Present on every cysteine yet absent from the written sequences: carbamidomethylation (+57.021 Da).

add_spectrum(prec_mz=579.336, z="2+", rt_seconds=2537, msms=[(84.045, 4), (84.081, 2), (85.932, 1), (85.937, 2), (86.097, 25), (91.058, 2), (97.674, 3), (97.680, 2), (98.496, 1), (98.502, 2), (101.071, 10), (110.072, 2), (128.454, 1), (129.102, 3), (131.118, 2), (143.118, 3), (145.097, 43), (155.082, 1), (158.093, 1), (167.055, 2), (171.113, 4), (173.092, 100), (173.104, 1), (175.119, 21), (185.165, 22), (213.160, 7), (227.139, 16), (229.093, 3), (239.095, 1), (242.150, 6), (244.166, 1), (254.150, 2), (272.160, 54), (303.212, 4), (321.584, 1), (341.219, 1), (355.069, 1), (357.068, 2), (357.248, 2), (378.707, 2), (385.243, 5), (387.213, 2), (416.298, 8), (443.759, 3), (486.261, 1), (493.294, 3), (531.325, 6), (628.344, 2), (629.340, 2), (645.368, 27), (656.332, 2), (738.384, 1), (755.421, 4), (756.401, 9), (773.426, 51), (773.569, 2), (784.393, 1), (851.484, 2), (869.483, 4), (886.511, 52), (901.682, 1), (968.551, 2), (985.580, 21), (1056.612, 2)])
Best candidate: TAVIQNDLKR (prob. 0.99)
Molecular formula: C49H88N16O16; Explained intensity: 89%; Protein match: Uncharacterized protein (LtaPh_2211700, A0A640KGL0); Neutral mass: 1156.657 Da; Order not fixed by the main ion series: none
Fragment annotation: imm(Q-NH3) = 84.045, imm(K-NH3) = 84.081, imm(L/I) = 86.097, imm(Q) = 101.071, int(AV-CO) = 143.118, a2 = 145.097, b2-H2O = 155.082, y1-NH3 = 158.093, int(AV) = 171.113, b2 = 173.092, y1 = 175.119, int(VI-CO) = 185.165, int(VI) = 213.160, int(IQ) = 242.150, a3 = 244.166, b3-H2O = 254.150, b3 = 272.160, y2 = 303.212, int(VIQ) = 341.219, a4 = 357.248, y6-NH3²⁺ = 378.707, b4 = 385.243, y6²⁺ = 387.213, y3 = 416.298, y7²⁺ = 443.759, y8²⁺ = 493.294, y4 = 531.325, y5-NH3 = 628.344, y5 = 645.368, y6-H2O = 755.421, y6-NH3 = 756.401, y6 = 773.426, y7-NH3 = 869.483, y7 = 886.511, y8-NH3 = 968.551, y8 = 985.580, y9 = 1056.612

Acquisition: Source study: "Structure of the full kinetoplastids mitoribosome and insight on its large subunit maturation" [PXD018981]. The study covers Leishmania tarentolae and Trypanosoma cruzi cruzi. The digest was prepared with trypsin. Tandem mass spectra were obtained on Q Exactive by means of HCD fragmentation.